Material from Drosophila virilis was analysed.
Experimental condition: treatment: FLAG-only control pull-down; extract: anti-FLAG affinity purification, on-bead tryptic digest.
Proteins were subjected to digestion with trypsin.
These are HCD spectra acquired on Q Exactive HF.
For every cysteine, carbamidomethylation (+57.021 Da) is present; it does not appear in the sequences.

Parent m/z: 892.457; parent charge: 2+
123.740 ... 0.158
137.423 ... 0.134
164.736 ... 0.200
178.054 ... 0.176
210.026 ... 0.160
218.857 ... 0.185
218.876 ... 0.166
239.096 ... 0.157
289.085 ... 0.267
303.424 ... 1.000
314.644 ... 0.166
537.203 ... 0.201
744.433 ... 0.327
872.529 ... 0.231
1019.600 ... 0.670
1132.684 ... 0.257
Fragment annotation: 744.433 (y7), 872.529 (y8), 1019.600 (y9), 1132.684 (y10), 289.085 (b2), 537.203 (b4)
Best match: [Acetyl]-MDTFDIFKQLTAGVR, good
Modified residues: acetylation on the N-terminus
Molecular formula: C80H126N20O24S
Cleavages seen: 6 of 14